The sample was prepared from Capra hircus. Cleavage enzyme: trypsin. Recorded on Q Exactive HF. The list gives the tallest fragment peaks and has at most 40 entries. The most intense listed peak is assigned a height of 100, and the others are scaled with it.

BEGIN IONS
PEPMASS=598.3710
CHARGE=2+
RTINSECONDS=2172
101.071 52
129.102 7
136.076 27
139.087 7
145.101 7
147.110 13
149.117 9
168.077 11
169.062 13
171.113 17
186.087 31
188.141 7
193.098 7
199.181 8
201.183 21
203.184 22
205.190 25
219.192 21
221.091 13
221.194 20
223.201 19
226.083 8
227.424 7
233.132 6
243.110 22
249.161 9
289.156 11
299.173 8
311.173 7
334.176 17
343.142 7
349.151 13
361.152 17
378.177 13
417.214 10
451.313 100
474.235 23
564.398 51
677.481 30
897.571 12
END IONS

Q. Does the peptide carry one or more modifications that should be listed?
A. Yes, it bears an iTRAQ 8-plex tag on K8.

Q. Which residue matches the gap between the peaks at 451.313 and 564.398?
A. The two peaks differ by 113.085; this matches leucine or isoleucine (L/I), residue mass 113.084.

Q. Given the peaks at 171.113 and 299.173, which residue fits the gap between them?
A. The separation is 128.060, consistent with glutamine (Q) at residue mass 128.059.

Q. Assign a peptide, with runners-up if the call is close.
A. IGQGYLIK(itraq8) (prob. 0.99)

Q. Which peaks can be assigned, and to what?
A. 101.071 immonium Q | 136.076 immonium Y | 171.113 b2 | 243.110 int(GQG) | 299.173 b3 | 334.176 int(GYL) | 349.151 int(QGY) | 451.313 y1 | 564.398 y2 | 677.481 y3 | 897.571 y5

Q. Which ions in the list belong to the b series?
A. b2 and b3.

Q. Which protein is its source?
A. Large ribosomal subunit protein uL3 (RPL3, A0A452G2Z1), residues 287 to 294; the same sequence is also encoded elsewhere (other genes: 2).

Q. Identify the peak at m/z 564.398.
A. The peak at m/z 564.398 is the ion y2, which here means the last 2 residues (IK), charge 1+.

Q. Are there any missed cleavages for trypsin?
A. Missed cleavages: none.